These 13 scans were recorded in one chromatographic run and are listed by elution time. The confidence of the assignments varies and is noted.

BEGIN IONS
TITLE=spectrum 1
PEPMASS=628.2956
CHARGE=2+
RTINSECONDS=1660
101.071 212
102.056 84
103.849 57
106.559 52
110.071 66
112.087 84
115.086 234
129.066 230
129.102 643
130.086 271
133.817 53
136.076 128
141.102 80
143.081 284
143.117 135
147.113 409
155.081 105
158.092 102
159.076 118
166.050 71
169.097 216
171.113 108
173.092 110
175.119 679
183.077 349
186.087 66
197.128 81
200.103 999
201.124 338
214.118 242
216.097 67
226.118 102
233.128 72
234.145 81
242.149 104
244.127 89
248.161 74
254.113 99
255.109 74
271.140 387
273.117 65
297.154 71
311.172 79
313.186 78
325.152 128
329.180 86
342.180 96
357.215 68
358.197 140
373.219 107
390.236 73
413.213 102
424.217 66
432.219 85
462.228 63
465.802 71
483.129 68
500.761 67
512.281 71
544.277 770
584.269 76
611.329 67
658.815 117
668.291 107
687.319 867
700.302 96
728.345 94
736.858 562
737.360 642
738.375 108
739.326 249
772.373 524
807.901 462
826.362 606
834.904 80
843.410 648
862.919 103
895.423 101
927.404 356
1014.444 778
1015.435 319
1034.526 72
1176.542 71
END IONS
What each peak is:
147.11,y1
248.16,y2
390.24,y4
668.29,y6
739.33,y7
826.36,y8
927.40,y9
1014.44,y10
129.07,b2
242.15,b3
329.18,b4
129.10,y1-H2O
130.09,y1-NH3
584.27,y12-NH3(2+)
311.17,b4-H2O
101.07,a2
226.12,AAT-H2O internal
244.13,AAT internal
Possible sequences:
- AGISTSAM[Dioxidation]DAATK: highly likely, 90%

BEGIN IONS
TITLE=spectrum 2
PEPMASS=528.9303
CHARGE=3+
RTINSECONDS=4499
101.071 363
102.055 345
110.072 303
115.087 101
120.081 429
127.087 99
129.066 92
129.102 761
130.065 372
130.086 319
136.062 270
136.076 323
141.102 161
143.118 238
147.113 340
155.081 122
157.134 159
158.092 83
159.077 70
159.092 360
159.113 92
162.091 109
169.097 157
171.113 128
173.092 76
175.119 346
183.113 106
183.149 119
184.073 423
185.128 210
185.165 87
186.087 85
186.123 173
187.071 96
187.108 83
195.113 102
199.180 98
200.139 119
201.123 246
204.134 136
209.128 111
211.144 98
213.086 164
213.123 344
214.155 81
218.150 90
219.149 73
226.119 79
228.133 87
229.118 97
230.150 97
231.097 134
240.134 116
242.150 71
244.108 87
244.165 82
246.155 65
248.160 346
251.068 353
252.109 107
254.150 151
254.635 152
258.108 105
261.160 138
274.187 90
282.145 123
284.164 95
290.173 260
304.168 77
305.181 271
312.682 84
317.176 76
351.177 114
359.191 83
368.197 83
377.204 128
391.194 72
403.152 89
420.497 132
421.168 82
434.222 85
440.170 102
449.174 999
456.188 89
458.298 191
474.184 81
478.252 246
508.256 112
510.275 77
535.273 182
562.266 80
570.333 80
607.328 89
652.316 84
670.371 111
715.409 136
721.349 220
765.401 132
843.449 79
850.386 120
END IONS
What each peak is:
147.11,y1
248.16,y2
377.20,y3
478.25,y4
721.35,y6
850.39,y7
200.14,b2
508.26,b4
254.64,b4(2+)
607.33,b5
304.17,b5(2+)
368.20,b6(2+)
129.10,y1-H2O
130.09,y1-NH3
230.15,y2-H2O
359.19,y3-H2O
183.11,b2-NH3
101.07,imm. Q
102.06,imm. E
110.07,imm. H
159.09,imm. W
Possible sequences:
- AKH[Carbamidomethyl]NVQEGWTETK: about even, 45%
- [Carbamidomethyl]-AKHNVQEGWTETK: less likely, 20%
Localization is not certain.

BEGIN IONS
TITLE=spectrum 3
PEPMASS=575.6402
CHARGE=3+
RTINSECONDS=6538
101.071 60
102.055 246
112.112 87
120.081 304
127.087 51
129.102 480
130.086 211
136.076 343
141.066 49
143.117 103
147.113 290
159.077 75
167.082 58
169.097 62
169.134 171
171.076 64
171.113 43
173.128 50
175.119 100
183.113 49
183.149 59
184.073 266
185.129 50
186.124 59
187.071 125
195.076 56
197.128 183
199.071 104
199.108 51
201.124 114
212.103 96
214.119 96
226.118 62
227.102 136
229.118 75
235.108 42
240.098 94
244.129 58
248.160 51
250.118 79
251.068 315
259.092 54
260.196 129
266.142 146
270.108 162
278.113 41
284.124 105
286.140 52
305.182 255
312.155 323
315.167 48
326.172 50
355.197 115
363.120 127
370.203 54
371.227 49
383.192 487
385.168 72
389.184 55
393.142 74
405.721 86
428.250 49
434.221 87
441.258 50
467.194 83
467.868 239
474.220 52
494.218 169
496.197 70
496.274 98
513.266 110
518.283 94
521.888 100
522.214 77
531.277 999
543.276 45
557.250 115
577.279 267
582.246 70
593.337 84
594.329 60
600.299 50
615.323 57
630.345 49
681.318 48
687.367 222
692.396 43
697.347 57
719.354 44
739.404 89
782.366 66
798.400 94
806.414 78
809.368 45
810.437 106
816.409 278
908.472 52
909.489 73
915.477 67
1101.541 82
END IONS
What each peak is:
147.11,y1
248.16,y2
305.18,y3
434.22,y4
531.28,y5
266.14,y5(2+)
630.35,y6
687.37,y7
816.41,y8
915.48,y9
1101.54,y11
615.32,y12(2+)
197.13,b2
312.16,b3
383.19,b4
496.27,b5
739.40,b7
370.20,b7(2+)
810.44,b8
405.72,b8(2+)
129.10,y1-H2O
130.09,y1-NH3
513.27,y5-H2O
798.40,y8-H2O
112.11,a1
169.13,a2
355.20,a4
284.12,PEG internal
286.14,DAV internal
315.17,KDA internal
326.17,VPE internal
428.25,DAIK internal
102.06,imm. E
Possible sequences:
- [Delta:H(2)C(2)]-IGDAIKDAVEGVPEGTK: highly likely, 85%

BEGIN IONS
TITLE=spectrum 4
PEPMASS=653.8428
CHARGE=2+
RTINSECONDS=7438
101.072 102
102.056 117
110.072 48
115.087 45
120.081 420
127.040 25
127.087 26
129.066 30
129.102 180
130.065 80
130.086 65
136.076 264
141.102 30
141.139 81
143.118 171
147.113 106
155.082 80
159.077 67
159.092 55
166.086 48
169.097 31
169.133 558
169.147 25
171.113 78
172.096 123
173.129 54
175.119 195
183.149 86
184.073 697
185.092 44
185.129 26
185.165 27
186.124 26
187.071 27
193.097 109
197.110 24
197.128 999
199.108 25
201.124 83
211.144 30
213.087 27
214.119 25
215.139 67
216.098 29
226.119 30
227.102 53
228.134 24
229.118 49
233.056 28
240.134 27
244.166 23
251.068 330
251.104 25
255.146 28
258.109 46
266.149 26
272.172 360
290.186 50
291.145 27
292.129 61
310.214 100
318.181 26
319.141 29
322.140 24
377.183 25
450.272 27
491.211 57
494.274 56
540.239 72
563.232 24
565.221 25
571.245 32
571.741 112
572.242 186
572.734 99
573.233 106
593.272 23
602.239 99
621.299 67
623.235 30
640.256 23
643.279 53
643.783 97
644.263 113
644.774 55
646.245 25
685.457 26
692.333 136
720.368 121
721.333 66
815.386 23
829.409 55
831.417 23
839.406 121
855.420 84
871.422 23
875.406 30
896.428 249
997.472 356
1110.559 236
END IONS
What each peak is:
175.12,y1
272.17,y2
692.33,y6
839.41,y7
896.43,y8
997.47,y9
1110.56,y10
197.13,b2
310.21,b3
255.15,y2-NH3
450.27,b5-H2O
169.13,a2
292.13,FGS internal
102.06,imm. E
120.08,imm. F
Possible sequences:
- [Delta:H(2)C(2)]-VAITGFGSFEPR: highly likely, 85%

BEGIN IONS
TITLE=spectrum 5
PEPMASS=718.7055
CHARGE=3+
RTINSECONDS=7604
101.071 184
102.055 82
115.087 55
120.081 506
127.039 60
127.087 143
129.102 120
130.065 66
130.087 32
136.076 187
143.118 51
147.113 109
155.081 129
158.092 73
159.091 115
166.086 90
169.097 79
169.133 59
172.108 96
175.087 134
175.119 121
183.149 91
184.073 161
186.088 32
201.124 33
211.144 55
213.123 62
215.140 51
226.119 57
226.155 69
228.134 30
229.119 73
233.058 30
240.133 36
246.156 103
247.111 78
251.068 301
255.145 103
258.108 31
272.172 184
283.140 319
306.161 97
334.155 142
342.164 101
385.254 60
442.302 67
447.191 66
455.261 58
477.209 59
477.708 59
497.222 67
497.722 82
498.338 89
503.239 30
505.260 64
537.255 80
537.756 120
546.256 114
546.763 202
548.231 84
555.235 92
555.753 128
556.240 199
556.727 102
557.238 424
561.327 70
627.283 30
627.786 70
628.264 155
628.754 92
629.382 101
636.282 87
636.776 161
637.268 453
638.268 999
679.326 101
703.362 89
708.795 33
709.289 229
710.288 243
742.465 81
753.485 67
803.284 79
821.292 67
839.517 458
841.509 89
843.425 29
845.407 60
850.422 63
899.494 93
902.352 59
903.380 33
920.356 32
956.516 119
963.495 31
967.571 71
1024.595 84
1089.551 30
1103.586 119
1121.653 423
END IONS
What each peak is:
272.17,y2
385.25,y3
498.34,y4
629.38,y5
742.47,y6
839.52,y7
967.57,y8
1024.60,y9
1121.65,y10
561.33,y10(2+)
247.11,b2
447.19,b4
821.29,b8
920.36,b9
255.15,y2-NH3
803.28,b8-H2O
902.35,b9-H2O
101.07,imm. Q
102.06,imm. E
Possible sequences:
- VM[Oxidation]AEN[Deamidated]GDSVLPGQPLMIIRP: highly likely, 90%

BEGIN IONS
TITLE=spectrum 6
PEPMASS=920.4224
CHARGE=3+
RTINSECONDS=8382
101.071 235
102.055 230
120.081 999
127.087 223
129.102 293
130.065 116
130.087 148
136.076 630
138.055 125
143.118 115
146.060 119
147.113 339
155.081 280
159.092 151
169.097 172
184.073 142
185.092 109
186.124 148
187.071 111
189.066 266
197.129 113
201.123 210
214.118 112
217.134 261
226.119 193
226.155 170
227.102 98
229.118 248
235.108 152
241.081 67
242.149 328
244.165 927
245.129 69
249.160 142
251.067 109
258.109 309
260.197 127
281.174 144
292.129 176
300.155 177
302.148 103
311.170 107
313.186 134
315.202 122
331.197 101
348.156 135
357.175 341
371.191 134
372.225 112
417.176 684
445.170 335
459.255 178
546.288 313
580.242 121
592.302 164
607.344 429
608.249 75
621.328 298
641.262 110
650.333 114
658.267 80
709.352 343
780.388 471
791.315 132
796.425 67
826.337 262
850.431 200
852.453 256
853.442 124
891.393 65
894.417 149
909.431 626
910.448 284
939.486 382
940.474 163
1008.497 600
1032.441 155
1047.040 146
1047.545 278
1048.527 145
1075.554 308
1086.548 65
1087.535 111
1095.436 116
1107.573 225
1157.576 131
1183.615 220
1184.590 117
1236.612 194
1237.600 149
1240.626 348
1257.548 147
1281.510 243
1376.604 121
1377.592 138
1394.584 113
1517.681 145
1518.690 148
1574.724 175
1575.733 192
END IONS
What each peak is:
147.11,y1
244.17,y2
315.20,y3
372.23,y4
459.26,y5
546.29,y6
709.35,y7
780.39,y8
909.43,y9
1008.50,y10
1107.57,y11
1236.61,y12
242.15,b3
357.18,b4
891.39,b9
1095.44,b11
1281.51,b13
1394.58,b14
129.10,y1-H2O
130.09,y1-NH3
226.16,y2-H2O
101.07,a2
226.12,GAP internal
300.16,GEL internal
371.19,ELQ internal
102.06,imm. E
120.08,imm. F
136.08,imm. Y
Possible sequences:
- AGLDFGNDTGM[Oxidation]GELQEVVEAYSSGAPK isolated at M+1: almost certain, 99%

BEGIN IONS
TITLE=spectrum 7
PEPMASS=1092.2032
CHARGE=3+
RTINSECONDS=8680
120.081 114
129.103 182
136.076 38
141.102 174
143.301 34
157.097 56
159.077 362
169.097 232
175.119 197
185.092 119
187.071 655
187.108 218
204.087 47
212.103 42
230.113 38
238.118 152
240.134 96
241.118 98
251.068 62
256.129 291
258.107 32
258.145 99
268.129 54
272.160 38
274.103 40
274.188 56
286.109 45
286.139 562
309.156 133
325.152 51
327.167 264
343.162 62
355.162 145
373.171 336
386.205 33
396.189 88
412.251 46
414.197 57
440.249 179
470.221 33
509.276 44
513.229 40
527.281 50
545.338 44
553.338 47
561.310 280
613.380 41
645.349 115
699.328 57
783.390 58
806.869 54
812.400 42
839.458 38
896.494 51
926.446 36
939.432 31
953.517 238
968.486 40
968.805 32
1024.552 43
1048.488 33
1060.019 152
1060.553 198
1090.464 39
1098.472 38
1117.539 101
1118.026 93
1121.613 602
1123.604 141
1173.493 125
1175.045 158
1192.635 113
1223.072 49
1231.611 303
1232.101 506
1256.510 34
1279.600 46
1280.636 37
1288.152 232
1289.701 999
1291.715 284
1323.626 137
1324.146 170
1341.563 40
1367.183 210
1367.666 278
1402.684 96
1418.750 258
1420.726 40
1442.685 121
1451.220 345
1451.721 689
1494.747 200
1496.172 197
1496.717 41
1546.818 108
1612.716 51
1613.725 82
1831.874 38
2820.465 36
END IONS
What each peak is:
175.12,y1
274.19,y2
545.34,y5
896.49,y8
953.52,y9
1024.55,y10
1121.61,y11
561.31,y11(2+)
1192.64,y12
1289.70,y13
645.35,y13(2+)
1418.75,y14
1546.82,y15
1060.02,y20(2+)
1117.54,y21(2+)
1175.05,y22(2+)
1231.61,y23(2+)
1288.15,y24(2+)
1367.18,y26(2+)
1402.68,y27(2+)
1451.22,y28(2+)
1494.75,y29(2+)
187.07,b2
286.14,b3
373.17,b4
470.22,b5
699.33,b8
812.40,b9
1223.07,y23-NH3(2+)
1279.60,y24-NH3(2+)
1442.69,y28-NH3(2+)
268.13,b3-H2O
355.16,b4-H2O
1323.63,b14-H2O
159.08,a2
258.15,a3
141.10,PA-CO internal
157.10,SP-CO internal
169.10,PA internal
185.09,SP internal
187.11,VS internal
212.10,ASA-H2O internal
230.11,ASA internal
238.12,SPA-H2O internal
240.13,APA internal
256.13,SPA internal
258.11,EQ internal
272.16,SAI internal
327.17,PASA internal
343.16,SPAS internal
386.21,QEK internal
440.25,PASAI internal
553.34,PASAIL internal
120.08,imm. F
1451.72,y28(2+)+i
Possible sequences:
- DAVSPASAILDDGEEQEKEPAPAGGFFASIVR isolated at M+1: almost certain, 99%

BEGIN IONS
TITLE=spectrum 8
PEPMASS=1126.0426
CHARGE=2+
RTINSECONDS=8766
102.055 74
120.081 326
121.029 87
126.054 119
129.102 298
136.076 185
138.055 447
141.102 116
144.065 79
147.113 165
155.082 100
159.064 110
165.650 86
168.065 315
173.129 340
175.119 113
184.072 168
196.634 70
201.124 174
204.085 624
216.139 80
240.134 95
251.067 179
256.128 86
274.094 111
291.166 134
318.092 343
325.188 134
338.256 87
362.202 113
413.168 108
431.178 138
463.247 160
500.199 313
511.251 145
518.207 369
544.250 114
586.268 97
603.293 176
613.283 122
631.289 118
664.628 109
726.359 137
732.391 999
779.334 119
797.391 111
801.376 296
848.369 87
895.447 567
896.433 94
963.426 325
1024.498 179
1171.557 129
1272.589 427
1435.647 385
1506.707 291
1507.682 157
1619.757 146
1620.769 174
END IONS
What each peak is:
147.11,y1
291.17,y3
362.20,y4
463.25,y5
732.39,y8
895.45,y9
1024.50,y10
1171.56,y11
1272.59,y12
1435.65,y13
1506.71,y14
201.12,b2
518.21,b5
631.29,b6
129.10,y1-H2O
500.20,b5-H2O
613.28,b6-H2O
726.36,b7-H2O
797.39,b8-H2O
173.13,a2
603.29,a6
318.09,SDD internal
431.18,LSDD internal
102.06,imm. E
120.08,imm. F
136.08,imm. Y
Possible sequences:
- SLSDDILAYTFEYPTATASGK isolated at M+1: almost certain, 99%

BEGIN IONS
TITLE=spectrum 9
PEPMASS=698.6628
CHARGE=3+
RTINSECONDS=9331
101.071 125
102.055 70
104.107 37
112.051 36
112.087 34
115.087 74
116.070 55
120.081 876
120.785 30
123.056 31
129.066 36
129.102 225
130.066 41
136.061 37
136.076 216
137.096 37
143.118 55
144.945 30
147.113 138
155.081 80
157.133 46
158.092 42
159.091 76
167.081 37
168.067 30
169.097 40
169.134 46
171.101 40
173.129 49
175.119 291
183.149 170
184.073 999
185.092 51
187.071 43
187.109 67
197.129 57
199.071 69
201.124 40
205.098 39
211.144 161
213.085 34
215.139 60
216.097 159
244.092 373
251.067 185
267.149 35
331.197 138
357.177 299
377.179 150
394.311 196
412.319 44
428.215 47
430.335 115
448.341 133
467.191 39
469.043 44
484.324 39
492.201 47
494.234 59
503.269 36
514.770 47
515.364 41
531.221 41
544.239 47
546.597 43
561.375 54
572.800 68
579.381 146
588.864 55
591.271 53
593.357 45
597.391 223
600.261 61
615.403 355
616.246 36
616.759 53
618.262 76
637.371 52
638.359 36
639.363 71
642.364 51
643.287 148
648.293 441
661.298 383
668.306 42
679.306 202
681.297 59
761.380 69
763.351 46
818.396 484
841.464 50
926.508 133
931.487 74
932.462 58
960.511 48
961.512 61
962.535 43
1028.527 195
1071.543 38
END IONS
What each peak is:
175.12,y1
377.18,y3
492.20,y4
591.27,y5
648.29,y6
761.38,y7
818.40,y8
931.49,y9
1028.53,y10
514.77,y10(2+)
244.09,b2
357.18,b3
428.22,b4
600.26,b6
158.09,y1-NH3
216.10,a2
467.19,DFGF internal
102.06,imm. E
112.09,imm. R-NH3
120.08,imm. F
Possible sequences:
- [Carbamidomethyl]-GELAGDFGFDPLGLGVDSDR: more likely than not, 70%

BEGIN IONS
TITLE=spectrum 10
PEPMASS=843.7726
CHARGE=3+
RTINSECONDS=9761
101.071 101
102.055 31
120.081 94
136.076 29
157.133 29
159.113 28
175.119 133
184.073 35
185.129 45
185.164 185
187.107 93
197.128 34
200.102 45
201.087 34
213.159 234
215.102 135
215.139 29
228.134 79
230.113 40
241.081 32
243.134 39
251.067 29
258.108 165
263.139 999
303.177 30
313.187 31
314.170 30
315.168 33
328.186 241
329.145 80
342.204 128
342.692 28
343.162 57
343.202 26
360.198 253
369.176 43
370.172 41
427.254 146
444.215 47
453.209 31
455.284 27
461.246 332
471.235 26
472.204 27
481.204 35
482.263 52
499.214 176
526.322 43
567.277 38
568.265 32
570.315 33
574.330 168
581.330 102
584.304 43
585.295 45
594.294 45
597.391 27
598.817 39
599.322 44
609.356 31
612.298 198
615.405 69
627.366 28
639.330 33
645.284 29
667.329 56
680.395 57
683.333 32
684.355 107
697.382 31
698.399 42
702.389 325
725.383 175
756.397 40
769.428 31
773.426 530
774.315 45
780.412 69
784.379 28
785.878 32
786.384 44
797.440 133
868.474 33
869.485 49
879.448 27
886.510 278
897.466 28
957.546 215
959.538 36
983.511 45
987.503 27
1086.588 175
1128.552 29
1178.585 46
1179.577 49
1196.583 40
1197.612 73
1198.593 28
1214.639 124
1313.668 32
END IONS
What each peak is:
175.12,y1
303.18,y2
360.20,y3
461.25,y4
574.33,y5
702.39,y6
773.43,y7
886.51,y8
957.55,y9
1086.59,y10
1214.64,y11
213.16,b2
342.20,b3
455.28,b4
570.32,b5
684.36,b6
797.44,b7
868.47,b8
983.51,b9
1313.67,b13
444.22,y4-NH3
342.69,y6-H2O(2+)
756.40,y7-NH3
869.49,y8-NH3
1197.61,y11-NH3
598.82,y11-H2O(2+)
667.33,b6-NH3
780.41,b7-NH3
1196.58,b12-H2O
185.16,a2
157.13,IA-CO internal
159.11,SV-CO internal
185.13,IA internal
187.11,SV internal
197.13,IT-H2O internal
200.10,AQ internal
201.09,EA internal
215.14,IT internal
228.13,NI internal
230.11,QE-CO internal
243.13,LE internal
258.11,QE internal
313.19,LAQ internal
314.17,EAL internal
315.17,SVQ internal
329.15,QEA internal
343.16,LDN internal
472.20,ELDN internal
101.07,imm. Q
102.06,imm. E
599.32,y11-H2O(2+)+i
Possible sequences:
- VLELDNIADGSSVQEALAQITGQR isolated at M+2: almost certain, 99%

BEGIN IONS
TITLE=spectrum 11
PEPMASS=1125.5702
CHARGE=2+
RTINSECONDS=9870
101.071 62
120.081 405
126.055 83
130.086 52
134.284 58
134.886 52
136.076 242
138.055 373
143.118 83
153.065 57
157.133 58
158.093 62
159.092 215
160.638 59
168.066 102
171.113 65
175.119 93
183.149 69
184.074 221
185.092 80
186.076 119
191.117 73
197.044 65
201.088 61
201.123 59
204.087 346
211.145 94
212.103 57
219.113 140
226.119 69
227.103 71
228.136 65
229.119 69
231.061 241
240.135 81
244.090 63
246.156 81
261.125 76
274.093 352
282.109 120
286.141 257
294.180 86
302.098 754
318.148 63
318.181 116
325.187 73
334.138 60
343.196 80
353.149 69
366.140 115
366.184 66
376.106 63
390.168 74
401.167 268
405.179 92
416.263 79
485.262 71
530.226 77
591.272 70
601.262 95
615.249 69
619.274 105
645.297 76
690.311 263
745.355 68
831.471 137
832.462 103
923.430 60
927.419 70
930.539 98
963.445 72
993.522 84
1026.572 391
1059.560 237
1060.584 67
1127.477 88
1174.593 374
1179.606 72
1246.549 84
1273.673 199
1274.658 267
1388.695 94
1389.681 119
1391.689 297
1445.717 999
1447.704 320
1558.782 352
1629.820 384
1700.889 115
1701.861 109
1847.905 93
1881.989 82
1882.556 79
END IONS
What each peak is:
175.12,y1
246.16,y2
416.26,y4
831.47,y8
930.54,y9
1059.56,y10
1174.59,y11
1273.67,y12
1388.70,y13
1445.72,y14
1558.78,y15
1629.82,y16
1700.89,y17
231.06,b2
302.10,b3
401.17,b4
619.27,b6
690.31,b7
158.09,y1-NH3
530.23,b5-H2O
601.26,b6-H2O
143.12,AV-CO internal
171.11,AV internal
191.12,FA-CO internal
201.12,EV-CO internal
219.11,FA internal
229.12,EV internal
286.14,DAV internal
318.18,AVF internal
120.08,imm. F
Possible sequences:
- DDAVFAALGDVDEVNSTLGLAR isolated at M+2: highly likely, 90%

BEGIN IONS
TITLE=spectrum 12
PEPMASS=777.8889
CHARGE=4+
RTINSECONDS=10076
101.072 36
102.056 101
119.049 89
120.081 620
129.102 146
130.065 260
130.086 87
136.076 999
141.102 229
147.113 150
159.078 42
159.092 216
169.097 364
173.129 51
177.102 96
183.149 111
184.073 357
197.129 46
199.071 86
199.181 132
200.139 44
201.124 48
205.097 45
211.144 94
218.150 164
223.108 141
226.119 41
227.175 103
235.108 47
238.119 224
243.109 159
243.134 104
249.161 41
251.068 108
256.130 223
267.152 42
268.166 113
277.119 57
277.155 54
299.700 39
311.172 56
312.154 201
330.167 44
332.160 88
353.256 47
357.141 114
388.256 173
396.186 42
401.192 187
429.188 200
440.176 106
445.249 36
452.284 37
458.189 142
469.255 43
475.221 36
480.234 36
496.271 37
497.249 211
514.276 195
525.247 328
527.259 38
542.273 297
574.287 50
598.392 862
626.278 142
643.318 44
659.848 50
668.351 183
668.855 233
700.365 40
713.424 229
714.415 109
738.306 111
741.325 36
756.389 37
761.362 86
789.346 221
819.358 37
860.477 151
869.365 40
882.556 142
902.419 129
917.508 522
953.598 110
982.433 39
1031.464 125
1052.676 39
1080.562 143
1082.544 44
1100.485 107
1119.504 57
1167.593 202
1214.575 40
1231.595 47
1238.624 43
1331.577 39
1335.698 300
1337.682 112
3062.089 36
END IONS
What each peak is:
147.11,y1
218.15,y2
388.26,y4
598.39,y6
299.70,y6(2+)
713.42,y7
917.51,y9
1335.70,y13
668.35,y13(2+)
243.11,b3
429.19,b4
542.27,b5
129.10,y1-H2O
130.09,y1-NH3
200.14,y2-H2O
201.12,y2-NH3
525.25,b5-NH3
982.43,b10-NH3
101.07,a2
401.19,a4
514.28,a5
141.10,PA-CO internal
159.08,AS internal
169.10,PA internal
177.10,GF-CO internal
183.15,LP-CO internal
205.10,GF internal
211.14,LP internal
235.11,AY internal
238.12,PAS-H2O internal
243.13,LE internal
249.16,YL-CO internal
256.13,PAS internal
268.17,LPG internal
277.16,YL internal
312.15,LES-H2O internal
330.17,LES internal
332.16,PAY internal
357.14,PGSD internal
452.28,PLGLA internal
458.19,PGSDT internal
574.29,PAYLE internal
102.06,imm. E
120.08,imm. F
136.08,imm. Y
159.09,imm. W
668.86,y13(2+)+i
Possible sequences:
- AGNWLPGSDTPAYLESLPASYGFDPLGLAK isolated at M+1: highly likely, 90%

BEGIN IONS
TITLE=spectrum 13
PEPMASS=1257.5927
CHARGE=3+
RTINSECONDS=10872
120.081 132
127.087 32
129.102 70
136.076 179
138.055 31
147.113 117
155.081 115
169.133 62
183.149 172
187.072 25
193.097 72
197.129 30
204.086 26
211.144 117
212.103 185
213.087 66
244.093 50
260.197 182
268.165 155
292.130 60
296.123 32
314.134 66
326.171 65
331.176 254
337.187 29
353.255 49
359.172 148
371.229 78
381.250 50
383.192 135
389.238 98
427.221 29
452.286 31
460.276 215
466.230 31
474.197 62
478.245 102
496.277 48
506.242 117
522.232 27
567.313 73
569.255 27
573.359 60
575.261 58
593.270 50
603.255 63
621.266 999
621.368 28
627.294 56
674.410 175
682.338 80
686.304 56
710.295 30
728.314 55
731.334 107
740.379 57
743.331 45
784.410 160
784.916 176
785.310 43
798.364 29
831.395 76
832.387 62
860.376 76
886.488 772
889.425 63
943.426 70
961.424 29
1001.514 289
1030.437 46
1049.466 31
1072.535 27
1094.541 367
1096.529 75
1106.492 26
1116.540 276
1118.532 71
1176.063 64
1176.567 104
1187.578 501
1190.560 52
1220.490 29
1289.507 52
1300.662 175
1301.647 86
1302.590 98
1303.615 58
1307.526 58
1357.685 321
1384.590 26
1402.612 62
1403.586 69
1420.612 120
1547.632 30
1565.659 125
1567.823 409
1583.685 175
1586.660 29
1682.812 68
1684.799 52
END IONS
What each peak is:
147.11,y1
260.20,y2
389.24,y3
460.28,y4
573.36,y5
674.41,y6
886.49,y8
1001.51,y9
1116.54,y10
1187.58,y11
1300.66,y12
1357.69,y13
1567.82,y15
784.41,y15(2+)
1094.54,y21(2+)
1176.06,y22(2+)
292.13,b2
731.33,b7
860.38,b8
961.42,b9
1307.53,b13
1420.61,b14
1583.69,b15
129.10,y1-H2O
371.23,y3-H2O
1030.44,b10-H2O
1402.61,b14-H2O
1565.66,b15-H2O
193.10,a1
832.39,a8
127.09,GP-CO internal
155.08,GP internal
169.13,PV-CO internal
183.15,PL-CO internal
187.07,GE internal
197.13,PV internal
211.14,PL internal
212.10,PGG internal
213.09,DP internal
244.09,GEG internal
268.17,PLG internal
296.12,PDT-H2O internal
314.13,PDT internal
326.17,PVE internal
359.17,PGGF internal
381.25,PLGL internal
383.19,EGPV internal
427.22,PVET internal
452.29,PLGLA internal
506.24,PGGFF internal
567.31,PLGLAD internal
621.27,PGGFFD internal
627.29,PDTLAE internal
120.08,imm. F
136.08,imm. Y
784.92,y15(2+)+i
1176.57,y22(2+)+i
Possible sequences:
- [Carbamidomethyl]-YAGEGPVETSGDSLYPGGFFDPLGLADDPDTLAELK: less likely, 25%
- YAGE[Carbamidomethyl]GPVETSGDSLYPGGFFDPLGLADDPDTLAELK: less likely, 20%
Localization is not certain.

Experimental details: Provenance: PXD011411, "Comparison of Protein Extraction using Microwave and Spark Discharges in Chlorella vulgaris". Sample species: Chlorella vulgaris. The study compares protein extraction from the green alga Chlorella vulgaris by classical microwave treatment and by a self-developed spark discharge (plasma), and looks at protein modifications to judge which method is gentler. Proteins were recovered from the supernatant and the pellet, processed either directly after treatment or after 2 h incubation on ice. Sample details: material: whole cells; treatment: spark discharge; extract: pellet; time: directly processed. Proteins were digested with trypsin. Tandem mass spectra were obtained on Q Exactive by means of HCD fragmentation.